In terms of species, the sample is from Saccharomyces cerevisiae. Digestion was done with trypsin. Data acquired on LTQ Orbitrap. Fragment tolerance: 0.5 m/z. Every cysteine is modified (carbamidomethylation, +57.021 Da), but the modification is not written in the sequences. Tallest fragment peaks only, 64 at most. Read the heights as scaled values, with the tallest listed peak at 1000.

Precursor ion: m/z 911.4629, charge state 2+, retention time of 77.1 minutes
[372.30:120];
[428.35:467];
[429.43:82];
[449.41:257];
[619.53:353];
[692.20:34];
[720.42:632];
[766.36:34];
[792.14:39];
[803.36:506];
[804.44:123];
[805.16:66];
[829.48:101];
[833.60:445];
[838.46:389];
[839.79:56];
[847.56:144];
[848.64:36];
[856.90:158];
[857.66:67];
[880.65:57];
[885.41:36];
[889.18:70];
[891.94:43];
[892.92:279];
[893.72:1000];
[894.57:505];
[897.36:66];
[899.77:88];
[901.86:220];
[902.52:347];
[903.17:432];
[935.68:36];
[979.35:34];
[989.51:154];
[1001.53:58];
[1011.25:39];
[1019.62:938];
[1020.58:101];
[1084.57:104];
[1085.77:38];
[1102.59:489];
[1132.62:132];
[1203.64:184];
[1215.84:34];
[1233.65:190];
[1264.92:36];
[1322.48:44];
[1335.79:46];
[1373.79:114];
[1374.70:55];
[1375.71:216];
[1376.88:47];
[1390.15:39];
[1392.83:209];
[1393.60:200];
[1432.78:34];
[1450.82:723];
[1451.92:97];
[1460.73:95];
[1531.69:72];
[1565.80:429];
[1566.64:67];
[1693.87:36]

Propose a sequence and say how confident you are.
- KQDGCTIWLTGLSASGK (99%)

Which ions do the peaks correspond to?
449.41: y5; 619.53: y7; 720.42: y8; 833.60: y9; 1019.62: y10; 1132.62: y11; 1233.65: y12; 1450.82: y14; 1565.80: y15; 1693.87: y16; 847.56: y16^2+; 372.30: b3; 803.36: b7; 989.51: b8; 1102.59: b9; 1203.64: b10; 1373.79: b12; 1460.73: b13; 1531.69: b14; 1001.53: y10-H2O; 1215.84: y12-H2O; 1375.71: y13-H2O; 1084.57: b9-H2O; 829.48: b16-H2O^2+; 838.46: b16^2+ or y16-H2O^2+; 902.52: prec-H2O^2+; 804.44: b7 isotope; 1020.58: y10 isotope; 1374.70: b12 isotope; 1376.88: y13-H2O isotope; 1451.92: y14 isotope; 1566.64: y15 isotope

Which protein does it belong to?
Adenylyl-sulfate kinase (MET14, Q02196), residues 21 to 37.

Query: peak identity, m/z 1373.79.
The ion b12 gives the peak at m/z 1373.79; it corresponds to the first 12 residues (KQDGCTIWLTGL), charge 1+.

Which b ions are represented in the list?
b3, b7, b8, b9, b10, b12, b13 and b14.

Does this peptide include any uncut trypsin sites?
1 missed: after K1.